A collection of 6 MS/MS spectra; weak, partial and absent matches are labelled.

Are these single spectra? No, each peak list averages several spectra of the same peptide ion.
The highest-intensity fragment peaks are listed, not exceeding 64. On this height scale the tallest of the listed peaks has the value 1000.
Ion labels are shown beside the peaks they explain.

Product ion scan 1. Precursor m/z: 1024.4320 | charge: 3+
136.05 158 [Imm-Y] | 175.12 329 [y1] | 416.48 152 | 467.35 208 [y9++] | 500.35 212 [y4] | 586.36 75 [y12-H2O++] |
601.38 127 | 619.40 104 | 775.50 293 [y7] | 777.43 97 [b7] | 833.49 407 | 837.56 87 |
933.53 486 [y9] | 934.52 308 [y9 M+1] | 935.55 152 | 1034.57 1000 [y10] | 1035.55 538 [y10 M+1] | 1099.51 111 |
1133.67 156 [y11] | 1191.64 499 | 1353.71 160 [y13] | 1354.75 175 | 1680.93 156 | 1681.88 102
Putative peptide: ASSDWVMTSM(+15.99)MN(+0.98)GTDSYGVTTGFGATSHR
Confidence: 35%
Runners-up: ASSDWVMTSMM(+15.99)N(+0.98)GTDSYGVTTGFGATSHR - 30%; ASSDWVM(+15.99)TSMMN(+0.98)GTDSYGVTTGFGATSHR - 20%
The fragments leave the site open.

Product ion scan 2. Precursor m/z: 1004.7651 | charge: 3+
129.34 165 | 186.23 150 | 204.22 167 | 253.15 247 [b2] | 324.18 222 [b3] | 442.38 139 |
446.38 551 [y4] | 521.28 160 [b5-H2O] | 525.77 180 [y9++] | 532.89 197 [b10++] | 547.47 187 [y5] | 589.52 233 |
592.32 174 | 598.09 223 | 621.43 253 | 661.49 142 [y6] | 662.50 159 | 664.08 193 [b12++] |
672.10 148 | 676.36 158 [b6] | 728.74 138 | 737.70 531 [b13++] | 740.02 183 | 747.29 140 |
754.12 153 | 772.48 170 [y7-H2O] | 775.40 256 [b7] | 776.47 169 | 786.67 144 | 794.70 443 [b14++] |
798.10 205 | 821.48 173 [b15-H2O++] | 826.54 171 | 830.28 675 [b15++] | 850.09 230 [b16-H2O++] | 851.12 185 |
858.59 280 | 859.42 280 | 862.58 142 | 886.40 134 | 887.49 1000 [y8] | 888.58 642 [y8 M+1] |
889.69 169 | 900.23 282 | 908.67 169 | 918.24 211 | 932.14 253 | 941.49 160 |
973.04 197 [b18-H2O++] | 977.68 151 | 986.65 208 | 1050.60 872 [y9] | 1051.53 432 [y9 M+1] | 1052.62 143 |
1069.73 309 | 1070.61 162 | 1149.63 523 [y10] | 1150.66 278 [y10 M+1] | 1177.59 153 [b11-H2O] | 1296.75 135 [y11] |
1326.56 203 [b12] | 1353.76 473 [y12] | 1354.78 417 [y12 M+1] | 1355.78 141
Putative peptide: DHASQHVSDSMMM(+15.99)N(+0.98)AGFVYPENTPTTK
Confidence: 70%
Runners-up: DHASQHVSDSMM(+15.99)MN(+0.98)AGFVYPENTPTTK - 20%
The fragments leave the site open.

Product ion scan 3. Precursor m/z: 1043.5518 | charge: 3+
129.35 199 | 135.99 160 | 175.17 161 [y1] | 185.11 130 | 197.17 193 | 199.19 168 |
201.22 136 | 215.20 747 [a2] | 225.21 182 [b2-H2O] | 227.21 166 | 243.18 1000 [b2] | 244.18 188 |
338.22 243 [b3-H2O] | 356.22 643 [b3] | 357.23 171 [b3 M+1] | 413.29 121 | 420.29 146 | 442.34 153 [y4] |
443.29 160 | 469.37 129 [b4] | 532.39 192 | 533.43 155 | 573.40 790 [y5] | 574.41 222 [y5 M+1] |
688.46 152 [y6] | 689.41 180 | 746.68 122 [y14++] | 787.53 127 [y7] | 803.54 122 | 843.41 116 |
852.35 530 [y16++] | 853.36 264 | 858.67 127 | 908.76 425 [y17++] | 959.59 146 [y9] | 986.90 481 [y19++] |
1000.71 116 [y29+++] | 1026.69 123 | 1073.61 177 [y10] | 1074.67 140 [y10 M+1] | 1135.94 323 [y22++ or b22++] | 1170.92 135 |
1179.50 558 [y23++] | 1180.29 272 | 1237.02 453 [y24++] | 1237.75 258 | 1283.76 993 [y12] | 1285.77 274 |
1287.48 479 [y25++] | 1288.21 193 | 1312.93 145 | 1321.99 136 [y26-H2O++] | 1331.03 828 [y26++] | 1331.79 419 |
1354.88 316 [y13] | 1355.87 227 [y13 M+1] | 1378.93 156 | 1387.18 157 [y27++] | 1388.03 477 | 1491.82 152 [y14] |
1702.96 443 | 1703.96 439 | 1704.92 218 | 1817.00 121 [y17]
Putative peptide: EIILSTNSGQIGVLPN(+0.98)HAPINTAVDMGPLR
Confidence: 85%
Runners-up: EIILSTNSGQ(+0.98)IGVLPNHAPINTAVDMGPLR - 5%
The fragments leave the site open.
Modifications: deamidation on N16; From protein: ATP synthase epsilon chain, chloroplastic (atpE, P00835); Species: Zea mays

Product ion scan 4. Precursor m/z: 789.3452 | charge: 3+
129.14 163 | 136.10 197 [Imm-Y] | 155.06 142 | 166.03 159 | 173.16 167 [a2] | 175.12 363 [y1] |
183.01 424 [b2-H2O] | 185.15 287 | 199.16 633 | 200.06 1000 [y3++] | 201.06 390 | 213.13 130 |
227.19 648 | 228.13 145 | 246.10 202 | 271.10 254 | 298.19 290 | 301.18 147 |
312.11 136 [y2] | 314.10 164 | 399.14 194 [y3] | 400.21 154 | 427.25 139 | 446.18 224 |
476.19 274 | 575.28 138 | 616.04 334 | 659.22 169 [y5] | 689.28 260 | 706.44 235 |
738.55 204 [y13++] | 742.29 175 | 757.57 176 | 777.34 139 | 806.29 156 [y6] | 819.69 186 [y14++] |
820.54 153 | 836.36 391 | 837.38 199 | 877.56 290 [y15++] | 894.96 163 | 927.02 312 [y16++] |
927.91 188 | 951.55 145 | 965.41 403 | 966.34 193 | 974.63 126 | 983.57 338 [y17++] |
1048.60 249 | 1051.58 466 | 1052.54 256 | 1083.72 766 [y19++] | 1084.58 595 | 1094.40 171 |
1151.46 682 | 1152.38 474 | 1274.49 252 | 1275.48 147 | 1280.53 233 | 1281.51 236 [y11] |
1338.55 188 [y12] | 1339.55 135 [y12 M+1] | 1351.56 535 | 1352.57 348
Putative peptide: AQ(+0.98)AELVDYHGSGMSIM(+15.99)EMSHR
Confidence: 80%
Runners-up: AQ(+0.98)AELVDYHGSGMSIMEM(+15.99)SHR - 10%; AQ(+0.98)AELVDYHGSGM(+15.99)SIMEMSHR - 5%
The fragments leave the site open.

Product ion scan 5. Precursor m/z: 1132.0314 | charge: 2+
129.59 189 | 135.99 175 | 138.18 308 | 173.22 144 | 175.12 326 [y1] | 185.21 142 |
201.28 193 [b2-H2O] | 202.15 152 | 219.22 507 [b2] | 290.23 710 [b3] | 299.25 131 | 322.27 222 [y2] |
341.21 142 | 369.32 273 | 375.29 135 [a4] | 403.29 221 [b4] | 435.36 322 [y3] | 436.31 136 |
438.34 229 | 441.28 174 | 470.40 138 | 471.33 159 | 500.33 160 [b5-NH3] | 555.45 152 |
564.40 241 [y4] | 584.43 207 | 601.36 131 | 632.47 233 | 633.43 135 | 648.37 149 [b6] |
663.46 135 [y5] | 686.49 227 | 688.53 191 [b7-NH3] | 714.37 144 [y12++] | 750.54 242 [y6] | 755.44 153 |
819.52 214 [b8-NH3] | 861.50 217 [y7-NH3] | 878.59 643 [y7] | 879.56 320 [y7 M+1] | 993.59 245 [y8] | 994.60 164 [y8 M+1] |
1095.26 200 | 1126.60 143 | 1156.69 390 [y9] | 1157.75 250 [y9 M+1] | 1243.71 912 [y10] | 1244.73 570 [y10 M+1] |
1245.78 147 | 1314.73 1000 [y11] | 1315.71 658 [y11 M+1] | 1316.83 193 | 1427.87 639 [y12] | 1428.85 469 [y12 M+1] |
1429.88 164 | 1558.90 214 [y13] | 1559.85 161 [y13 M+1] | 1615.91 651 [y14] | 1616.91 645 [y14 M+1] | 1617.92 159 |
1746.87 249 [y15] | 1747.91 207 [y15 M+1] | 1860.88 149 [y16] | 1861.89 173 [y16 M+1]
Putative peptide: AM(+15.99)ALNMGMLASYDQSVELFR
Confidence: 99%
Runners-up: none close
Modifications: oxidation on M2

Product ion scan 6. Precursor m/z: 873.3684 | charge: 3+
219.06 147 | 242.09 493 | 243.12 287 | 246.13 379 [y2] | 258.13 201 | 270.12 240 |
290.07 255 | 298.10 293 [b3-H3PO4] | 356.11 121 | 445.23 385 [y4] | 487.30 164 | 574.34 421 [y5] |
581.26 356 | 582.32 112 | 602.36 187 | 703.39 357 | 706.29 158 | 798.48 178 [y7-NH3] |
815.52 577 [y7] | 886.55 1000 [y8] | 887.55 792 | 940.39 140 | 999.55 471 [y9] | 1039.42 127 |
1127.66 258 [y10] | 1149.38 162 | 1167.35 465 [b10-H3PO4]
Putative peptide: (+42.01)-AS(+79.97)DS(+79.97)DVDEDELLQIALQEQAAR
Confidence: 90%
Runners-up: none close
Modifications: acetylation on the N-terminus, phosphorylation on S2 and phosphorylation on S4

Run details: Species of origin: Zea mays. Fragmentation technique: HCD. Fragment tolerance: 0.5 m/z.